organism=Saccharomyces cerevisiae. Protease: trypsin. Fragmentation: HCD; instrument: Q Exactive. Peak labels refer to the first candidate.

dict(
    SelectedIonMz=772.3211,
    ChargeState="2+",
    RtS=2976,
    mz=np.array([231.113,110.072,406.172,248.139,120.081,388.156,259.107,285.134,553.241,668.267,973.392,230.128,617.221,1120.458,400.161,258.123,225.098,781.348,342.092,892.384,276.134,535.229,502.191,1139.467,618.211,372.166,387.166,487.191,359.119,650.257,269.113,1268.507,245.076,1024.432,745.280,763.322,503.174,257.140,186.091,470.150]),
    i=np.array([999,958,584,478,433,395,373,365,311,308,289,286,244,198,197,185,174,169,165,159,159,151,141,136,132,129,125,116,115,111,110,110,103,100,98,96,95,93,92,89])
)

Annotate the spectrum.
[(269.113, "y2"), (406.172, "y3"), (553.241, "y4"), (668.267, "y5"), (781.348, "y6"), (1024.432, "y8"), (1139.467, "y9"), (1268.507, "y10"), (276.134, "b2"), (535.229, "y4-H2O"), (650.257, "y5-H2O"), (892.384, "y7-NH3"), (258.123, "b2-H2O"), (259.107, "b2-NH3"), (387.166, "b3-H2O"), (502.191, "b4-H2O"), (503.174, "b4-NH3"), (617.221, "b5-H2O"), (745.280, "b6-H2O"), (973.392, "b8-H2O"), (1120.458, "b9-H2O"), (248.139, "a2"), (763.322, "precursor-H2O++"), (225.098, "internal HS"), (245.076, "internal ED"), (257.140, "internal FH-CO"), (285.134, "internal FH"), (359.119, "internal DDQ"), (372.166, "internal FHS"), (400.161, "internal DFH"), (487.191, "internal DFHS"), (110.072, "imm(H)"), (120.081, "imm(F)")]

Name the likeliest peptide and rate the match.
QFEDDQLDFHSY
Probability: 99%